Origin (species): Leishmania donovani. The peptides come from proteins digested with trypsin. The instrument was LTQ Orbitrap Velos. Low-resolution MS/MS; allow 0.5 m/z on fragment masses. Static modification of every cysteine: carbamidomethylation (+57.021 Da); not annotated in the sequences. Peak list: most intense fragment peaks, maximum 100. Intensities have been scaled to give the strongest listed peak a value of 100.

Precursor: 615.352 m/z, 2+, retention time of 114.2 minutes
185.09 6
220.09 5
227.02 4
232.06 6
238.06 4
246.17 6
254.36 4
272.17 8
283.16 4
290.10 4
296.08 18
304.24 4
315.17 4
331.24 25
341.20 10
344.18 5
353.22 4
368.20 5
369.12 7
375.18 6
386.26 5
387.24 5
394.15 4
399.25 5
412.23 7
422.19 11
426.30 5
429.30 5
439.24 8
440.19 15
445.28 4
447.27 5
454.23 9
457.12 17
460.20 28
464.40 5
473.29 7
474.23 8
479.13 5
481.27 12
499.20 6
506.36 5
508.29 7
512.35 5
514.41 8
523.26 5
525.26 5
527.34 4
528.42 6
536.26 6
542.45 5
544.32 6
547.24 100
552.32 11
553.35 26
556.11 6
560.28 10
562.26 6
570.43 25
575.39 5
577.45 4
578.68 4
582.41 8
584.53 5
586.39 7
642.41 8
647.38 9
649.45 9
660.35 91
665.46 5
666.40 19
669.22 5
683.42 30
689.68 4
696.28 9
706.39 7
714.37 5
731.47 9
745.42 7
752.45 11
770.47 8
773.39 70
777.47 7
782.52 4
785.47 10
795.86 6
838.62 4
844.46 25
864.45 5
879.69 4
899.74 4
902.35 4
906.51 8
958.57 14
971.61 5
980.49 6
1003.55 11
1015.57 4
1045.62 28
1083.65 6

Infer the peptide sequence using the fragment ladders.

The precursor appears at m/z 615.352 with charge 2+; its neutral mass is 1228.689 Da.

In the y series, reading runs from the C-terminus and begins at water plus a proton (19.018):
y2 232.06: +213.04 = a gap that fits G + R, or N + V (order open)
y3 331.24: +99.18 = V
y4 460.20: +128.96 = E
y5 547.24: +87.04 = S
y6 660.35: +113.11 = L/I
y7 773.39: +113.04 = L/I
y8 844.46: +71.07 = A
y9 958.57: +114.11 = N
y10 1045.62: +87.05 = S
What remains between the final y ion and the whole peptide (MH+)? 184.08 = a gap that fits A + L/I, or P + S (order open)

b series (read from the N-terminus; start 1.007, a proton):
b2 185.09: +184.08 = a gap that fits A + L/I, or P + S (order open)
b3 272.17: +87.08 = S
b4 386.26: +114.09 = N
b5 457.12: +70.86 = A
b6 570.43: +113.31 = L/I
b7 683.42: +112.99 = L/I
b8 770.47: +87.05 = S

Putting the steps together: <184.08>SNALLSEV<213.04>. This is not a full sequence. Mass does not tell L from I, so L stands for either.

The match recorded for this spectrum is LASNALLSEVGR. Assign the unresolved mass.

184.08: LA, 184.121 by calculation
213.04: GR, 213.123 by calculation
Calculated mass 1228.678 Da; observed 1228.689 Da.

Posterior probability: 99%
Fragment matches: 185.09 = b2 | 232.06 = y2 | 272.17 = b3 | 331.24 = y3 | 368.20 = b4-18 | 369.12 = b4-17 | 386.26 = b4 | 429.30 = a5 | 439.24 = b5-18 | 440.19 = b5-17 | 457.12 = b5 | 460.20 = y4 | 547.24 = y5 | 552.32 = b6-18 | 553.35 = b6-17 | 570.43 = b6 | 642.41 = y6-18 | 660.35 = y6 | 665.46 = b7-18 | 666.40 = b7-17 | 683.42 = b7 | 752.45 = b8-18 | 770.47 = b8 | 773.39 = y7 | 844.46 = y8 | 958.57 = y9 | 980.49 = b10-18 | 1045.62 = y10